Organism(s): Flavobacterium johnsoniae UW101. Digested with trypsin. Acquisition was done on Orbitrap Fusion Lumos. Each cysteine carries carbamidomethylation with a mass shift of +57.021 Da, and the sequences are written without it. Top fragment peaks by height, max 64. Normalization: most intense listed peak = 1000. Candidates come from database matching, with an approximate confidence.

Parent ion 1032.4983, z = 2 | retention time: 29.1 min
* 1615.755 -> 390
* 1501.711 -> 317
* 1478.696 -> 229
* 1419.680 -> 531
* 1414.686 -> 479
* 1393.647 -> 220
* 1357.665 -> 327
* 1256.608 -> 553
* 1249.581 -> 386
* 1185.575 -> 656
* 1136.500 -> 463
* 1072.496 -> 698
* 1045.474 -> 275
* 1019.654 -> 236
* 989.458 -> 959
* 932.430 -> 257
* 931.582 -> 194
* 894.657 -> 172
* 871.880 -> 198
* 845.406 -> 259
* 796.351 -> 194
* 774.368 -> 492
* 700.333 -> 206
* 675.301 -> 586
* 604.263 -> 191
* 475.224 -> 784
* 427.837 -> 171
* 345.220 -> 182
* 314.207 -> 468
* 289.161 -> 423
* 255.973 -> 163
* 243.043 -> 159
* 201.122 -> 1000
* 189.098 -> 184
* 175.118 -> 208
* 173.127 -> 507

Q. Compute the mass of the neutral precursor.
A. The value is 2062.982 Da, the product of (m/z − 1.00728) and 2.

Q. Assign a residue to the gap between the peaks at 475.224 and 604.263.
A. gap=129.039; residue=glutamate (E); residue mass=129.043

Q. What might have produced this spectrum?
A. TVLANSGTAIM[Oxidation]GSAVAEGENR - 99%

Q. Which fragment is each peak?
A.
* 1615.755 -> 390 [y(17)-64]
* 1501.711 -> 317 [y(16)-64]
* 1478.696 -> 229 [y(15)]
* 1419.680 -> 531 [?]
* 1414.686 -> 479 [y(15)-64]
* 1393.647 -> 220 [?]
* 1357.665 -> 327 [y(14)-64]
* 1256.608 -> 553 [y(13)-64]
* 1249.581 -> 386 [y(12)]
* 1185.575 -> 656 [y(12)-64]
* 1136.500 -> 463 [y(11)]
* 1072.496 -> 698 [y(11)-64]
* 1045.474 -> 275 [?]
* 1019.654 -> 236 [?]
* 989.458 -> 959 [y(10)]
* 932.430 -> 257 [y(9)]
* 931.582 -> 194 [?]
* 894.657 -> 172 [?]
* 871.880 -> 198 [?]
* 845.406 -> 259 [y(8)]
* 796.351 -> 194 [?]
* 774.368 -> 492 [y(7)]
* 700.333 -> 206 [?]
* 675.301 -> 586 [y(6)]
* 604.263 -> 191 [y(5)]
* 475.224 -> 784 [y(4)]
* 427.837 -> 171 [?]
* 345.220 -> 182 [?]
* 314.207 -> 468 [b(3)]
* 289.161 -> 423 [y(2)]
* 255.973 -> 163 [?]
* 243.043 -> 159 [?]
* 201.122 -> 1000 [b(2)]
* 189.098 -> 184 [?]
* 175.118 -> 208 [y(1)]
* 173.127 -> 507 [a(2)]

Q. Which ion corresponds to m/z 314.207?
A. Ion b(3) is the peak at m/z 314.207: the first 3 residues (TVL), charge 1+.

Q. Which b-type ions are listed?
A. b2 and b3.